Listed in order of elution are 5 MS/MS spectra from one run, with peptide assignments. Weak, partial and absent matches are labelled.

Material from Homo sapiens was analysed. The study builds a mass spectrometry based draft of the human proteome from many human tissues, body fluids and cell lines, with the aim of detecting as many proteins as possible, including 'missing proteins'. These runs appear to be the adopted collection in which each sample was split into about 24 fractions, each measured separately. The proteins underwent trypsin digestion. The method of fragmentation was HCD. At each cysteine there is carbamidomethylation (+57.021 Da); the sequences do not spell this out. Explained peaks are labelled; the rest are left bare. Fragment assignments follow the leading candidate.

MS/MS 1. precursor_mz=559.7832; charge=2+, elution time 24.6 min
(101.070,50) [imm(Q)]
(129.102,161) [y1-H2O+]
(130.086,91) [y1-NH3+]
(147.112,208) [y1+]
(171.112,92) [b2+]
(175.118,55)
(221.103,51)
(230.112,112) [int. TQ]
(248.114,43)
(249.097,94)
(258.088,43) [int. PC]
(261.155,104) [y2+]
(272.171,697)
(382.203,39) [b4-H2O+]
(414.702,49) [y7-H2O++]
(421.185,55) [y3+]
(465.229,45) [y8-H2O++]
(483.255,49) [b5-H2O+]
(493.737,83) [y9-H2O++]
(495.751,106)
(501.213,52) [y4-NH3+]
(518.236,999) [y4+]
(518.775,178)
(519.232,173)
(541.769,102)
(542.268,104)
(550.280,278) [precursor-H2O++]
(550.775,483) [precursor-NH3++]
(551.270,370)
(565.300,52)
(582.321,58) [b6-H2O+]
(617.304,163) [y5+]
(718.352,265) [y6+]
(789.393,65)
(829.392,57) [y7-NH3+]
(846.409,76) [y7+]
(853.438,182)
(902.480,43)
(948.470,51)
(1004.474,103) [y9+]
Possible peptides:
#1 LGTQTVPCNK isolated at M+1 [90%]
Theoretical neutral mass: 1116.5597 Da | Residues whose order the peaks leave open: none

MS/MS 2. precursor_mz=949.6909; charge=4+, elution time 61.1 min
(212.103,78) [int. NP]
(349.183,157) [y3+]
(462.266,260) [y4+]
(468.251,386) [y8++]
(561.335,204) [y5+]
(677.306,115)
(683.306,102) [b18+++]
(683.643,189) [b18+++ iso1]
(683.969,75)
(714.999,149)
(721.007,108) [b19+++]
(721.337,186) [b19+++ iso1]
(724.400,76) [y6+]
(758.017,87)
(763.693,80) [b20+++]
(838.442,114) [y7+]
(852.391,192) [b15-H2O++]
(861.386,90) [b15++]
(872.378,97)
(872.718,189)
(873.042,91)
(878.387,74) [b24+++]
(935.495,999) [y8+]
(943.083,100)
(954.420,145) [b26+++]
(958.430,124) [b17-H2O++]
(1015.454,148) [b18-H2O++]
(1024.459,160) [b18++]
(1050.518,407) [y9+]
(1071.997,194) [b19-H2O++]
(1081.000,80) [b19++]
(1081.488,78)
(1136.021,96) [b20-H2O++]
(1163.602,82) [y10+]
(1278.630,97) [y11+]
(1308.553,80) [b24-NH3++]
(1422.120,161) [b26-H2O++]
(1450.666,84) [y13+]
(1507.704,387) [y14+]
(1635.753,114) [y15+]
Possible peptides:
#1 [+42.0106]-HGGYKPSDEHKTDLNPDNLQGGDDLDPNYVLSSR [90%]
Theoretical neutral mass: 3794.7408 Da | Residues whose order the peaks leave open: H1-N15, P16-N18, G22-D23, S32-R34

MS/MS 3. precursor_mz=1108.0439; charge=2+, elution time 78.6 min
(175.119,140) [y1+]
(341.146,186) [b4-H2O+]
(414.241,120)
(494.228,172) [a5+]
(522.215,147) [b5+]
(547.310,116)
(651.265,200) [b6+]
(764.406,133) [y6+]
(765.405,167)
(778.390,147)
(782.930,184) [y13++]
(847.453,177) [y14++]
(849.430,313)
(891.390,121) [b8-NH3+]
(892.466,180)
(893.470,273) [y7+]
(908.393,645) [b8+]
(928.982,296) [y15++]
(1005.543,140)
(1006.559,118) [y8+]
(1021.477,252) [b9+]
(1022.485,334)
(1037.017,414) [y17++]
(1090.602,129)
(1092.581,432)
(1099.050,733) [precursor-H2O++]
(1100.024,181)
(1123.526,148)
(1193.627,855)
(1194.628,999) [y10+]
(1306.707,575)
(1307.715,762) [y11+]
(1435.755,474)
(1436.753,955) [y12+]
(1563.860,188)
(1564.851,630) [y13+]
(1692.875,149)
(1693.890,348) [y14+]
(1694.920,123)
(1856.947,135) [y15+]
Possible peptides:
#1 AASEYEKEITSLQ[+0.9840]NSFQLR [65%]
#2 AASEYEKEITSLQNSFQ[+0.9840]LR [20%]
#3 AASEYEKEITSLQN[+0.9840]SFQLR [10%]
Same sequence; the site is what is uncertain.

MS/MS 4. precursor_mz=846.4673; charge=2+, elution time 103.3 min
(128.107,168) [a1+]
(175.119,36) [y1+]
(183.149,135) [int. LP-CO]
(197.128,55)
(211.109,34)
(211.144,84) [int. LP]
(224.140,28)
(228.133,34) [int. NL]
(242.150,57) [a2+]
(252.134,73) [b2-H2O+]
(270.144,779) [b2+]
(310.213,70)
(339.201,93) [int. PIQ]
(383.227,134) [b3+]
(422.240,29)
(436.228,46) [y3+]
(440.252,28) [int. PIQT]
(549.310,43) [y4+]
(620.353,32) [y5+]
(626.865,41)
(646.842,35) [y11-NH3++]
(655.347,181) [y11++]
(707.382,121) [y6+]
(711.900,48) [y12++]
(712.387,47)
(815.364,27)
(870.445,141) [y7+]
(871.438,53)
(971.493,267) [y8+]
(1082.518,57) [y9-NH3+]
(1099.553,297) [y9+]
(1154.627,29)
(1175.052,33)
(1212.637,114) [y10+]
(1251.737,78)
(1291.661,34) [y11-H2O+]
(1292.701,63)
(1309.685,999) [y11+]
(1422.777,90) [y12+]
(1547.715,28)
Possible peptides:
#1 [+42.0106]-INLPIQTYSALNFR [90%]
Theoretical neutral mass: 1690.9043 Da | Residues whose order the peaks leave open: I1-N2, N12-F13

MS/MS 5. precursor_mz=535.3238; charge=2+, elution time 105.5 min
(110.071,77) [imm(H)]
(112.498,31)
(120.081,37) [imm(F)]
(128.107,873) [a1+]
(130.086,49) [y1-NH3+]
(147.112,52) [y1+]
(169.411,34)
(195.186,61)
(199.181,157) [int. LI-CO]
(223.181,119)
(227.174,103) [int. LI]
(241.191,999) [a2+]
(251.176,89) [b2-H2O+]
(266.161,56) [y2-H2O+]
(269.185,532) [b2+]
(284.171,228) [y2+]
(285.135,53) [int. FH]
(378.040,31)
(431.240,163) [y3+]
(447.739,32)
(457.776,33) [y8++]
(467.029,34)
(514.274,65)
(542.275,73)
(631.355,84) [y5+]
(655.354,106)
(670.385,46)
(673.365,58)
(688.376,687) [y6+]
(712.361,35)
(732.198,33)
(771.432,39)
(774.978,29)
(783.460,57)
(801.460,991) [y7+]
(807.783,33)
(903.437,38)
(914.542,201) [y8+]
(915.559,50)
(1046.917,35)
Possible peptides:
#1 [+42.0106]-LLIGTVFHK [65%]
#2 [+42.0106]-ILIGTVFHK [30%]
Mass alone cannot separate the I and L versions.